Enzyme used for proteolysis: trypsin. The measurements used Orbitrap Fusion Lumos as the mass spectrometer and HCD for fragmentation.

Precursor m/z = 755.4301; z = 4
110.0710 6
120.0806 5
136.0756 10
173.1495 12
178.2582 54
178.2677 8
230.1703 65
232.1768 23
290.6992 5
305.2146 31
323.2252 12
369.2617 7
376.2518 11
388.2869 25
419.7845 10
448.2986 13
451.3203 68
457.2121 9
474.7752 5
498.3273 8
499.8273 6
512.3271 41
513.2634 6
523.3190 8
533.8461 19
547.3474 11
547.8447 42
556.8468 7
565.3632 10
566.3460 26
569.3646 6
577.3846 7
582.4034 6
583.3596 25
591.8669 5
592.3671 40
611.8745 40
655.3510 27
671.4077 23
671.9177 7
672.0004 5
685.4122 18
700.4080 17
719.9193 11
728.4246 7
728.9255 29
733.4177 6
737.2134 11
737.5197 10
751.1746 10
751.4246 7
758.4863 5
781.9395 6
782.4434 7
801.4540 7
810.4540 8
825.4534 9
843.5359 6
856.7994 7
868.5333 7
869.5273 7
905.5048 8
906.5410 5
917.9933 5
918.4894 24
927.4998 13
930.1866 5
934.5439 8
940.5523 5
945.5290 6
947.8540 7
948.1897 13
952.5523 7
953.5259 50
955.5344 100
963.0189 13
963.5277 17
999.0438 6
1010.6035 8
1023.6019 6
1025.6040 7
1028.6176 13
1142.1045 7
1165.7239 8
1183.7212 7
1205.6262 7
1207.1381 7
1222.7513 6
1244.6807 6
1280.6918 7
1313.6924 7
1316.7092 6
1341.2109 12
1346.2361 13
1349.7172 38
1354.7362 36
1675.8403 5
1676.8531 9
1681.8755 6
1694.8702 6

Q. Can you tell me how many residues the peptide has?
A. Number of residues: 17.

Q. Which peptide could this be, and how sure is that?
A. [TMTpro]-K[TMTpro]TGQAAGFSYTDANK[TMTpro]N[Deamidated]K[TMTpro]
Confidence: 98%

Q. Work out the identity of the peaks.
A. {"y1": 451.32, "y2": 566.35, "y3^2": 499.83, "y4^2": 556.85, "y5": 1183.72, "y5^2": 592.37, "y7^2": 700.41, "y8^2": 781.94, "y9^2": 825.45, "y11^2": 927.50, "y12^2": 963.02, "b1": 737.52, "b1^2": 369.26, "b2^2": 419.78, "b3^2": 448.30, "b4^2": 512.33, "b5^2": 547.84, "b6": 1165.72, "b6^2": 583.36, "b7": 1222.75, "b7^2": 611.87, "b8^2": 685.41, "b9^2": 728.93, "b10^2": 810.45, "b12^2": 918.49, "b16^3": 856.80, "b9-H2O^2": 719.92, "b10-H2O^2": 801.45, "parent-NH3^4": 751.17, "DANK[TMTpro] internal": 733.42, "immonium F": 120.08, "immonium Y": 136.08, "tag ion": 305.21, "parent-NH3^4 iso1": 751.42, "y8^2 iso1": 782.44, "y12^2 iso1": 963.53}

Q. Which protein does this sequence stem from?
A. Cytochrome c, somatic (Cycs, P62897), residues 40 to 56.

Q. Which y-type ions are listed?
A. y1, y2, y3, y4, y5, y7, y8, y9, y11 and y12.